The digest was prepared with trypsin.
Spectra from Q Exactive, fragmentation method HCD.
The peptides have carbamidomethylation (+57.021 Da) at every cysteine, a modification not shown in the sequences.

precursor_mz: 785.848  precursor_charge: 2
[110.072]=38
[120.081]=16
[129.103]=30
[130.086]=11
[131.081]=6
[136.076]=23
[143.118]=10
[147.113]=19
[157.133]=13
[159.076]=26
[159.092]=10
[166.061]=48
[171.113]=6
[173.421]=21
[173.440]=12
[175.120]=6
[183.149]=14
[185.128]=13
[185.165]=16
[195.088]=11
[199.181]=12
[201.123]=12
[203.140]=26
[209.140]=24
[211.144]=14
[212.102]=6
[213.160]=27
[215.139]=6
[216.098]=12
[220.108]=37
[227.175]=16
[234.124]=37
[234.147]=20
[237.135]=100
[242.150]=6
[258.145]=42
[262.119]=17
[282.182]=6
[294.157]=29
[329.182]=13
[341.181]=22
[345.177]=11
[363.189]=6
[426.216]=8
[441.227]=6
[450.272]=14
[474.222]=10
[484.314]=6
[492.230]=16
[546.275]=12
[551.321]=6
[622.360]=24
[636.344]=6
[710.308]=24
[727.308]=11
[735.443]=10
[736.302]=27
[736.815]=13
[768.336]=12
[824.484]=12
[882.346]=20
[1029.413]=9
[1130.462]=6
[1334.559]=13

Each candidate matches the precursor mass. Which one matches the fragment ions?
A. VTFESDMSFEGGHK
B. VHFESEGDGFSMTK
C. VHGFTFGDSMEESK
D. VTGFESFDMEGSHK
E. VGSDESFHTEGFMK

VHGFTFGDSMEESK (C). Matching b and y ions: 3 for A, 4 for B, 13 for C, 4 for D and 2 for E.

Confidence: 99%
Fragment ions:
237.135	b2
110.072	immonium H
129.103	y1-H2O
294.157	b3
736.302	y13^2+
710.308	y6
209.140	a2
882.346	y8
234.147	y2
147.113	y1
120.081	immonium F
492.230	y4
1334.559	y12
130.086	y1-NH3
345.177	y3-H2O
727.308	y13-H2O^2+
474.222	y4-H2O
1029.413	y9
1130.462	y10
441.227	b4
363.189	y3